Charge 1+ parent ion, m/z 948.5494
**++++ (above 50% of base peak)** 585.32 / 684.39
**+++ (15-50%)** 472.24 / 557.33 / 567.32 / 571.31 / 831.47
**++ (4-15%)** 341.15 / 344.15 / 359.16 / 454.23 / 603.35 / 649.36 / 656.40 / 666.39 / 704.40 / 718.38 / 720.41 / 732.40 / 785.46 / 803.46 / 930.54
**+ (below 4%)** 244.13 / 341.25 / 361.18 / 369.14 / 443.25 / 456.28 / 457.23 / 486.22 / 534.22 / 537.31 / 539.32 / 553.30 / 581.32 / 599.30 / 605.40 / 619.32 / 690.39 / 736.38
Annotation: 585.32: b5, 684.39: b6, 567.32: b5-H2O, 472.24: b4, 831.47: b7, 557.33: a5, 666.39: b6-H2O, 656.40: a6, 454.23: b4-H2O, 359.16: DDK internal, 344.15: b3, 930.54: p-H2O, 803.46: a7, 456.28: DKLV internal, 605.40: y5, 244.13: DK internal
Shortlist:
  LDDKLVFV | 0.99
Mods: none; Mass error: +9.8 ppm; Matched intensity: 79%; Bonds covered: 5 of 7; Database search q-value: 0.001; Source protein: Anoctamin-6 (ANO6, Q4KMQ2); Position in protein: 117-124; Residues whose order the peaks leave open: L1-D3

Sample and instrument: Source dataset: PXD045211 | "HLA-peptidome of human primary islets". Sample from Homo sapiens. Islets lysed by bead beating in IGEPAL buffer; HLA-I complexes immunoprecipitated with W6/32 beads, peptides acid-eluted, 5 kDa filtered, C18 cleaned; nanoElute Aurora C18 60 min gradient on timsTOF SCP, DDA-PASEF. Protease treatment was omitted before the peptides were measured. Instrument | timsTOF SCP.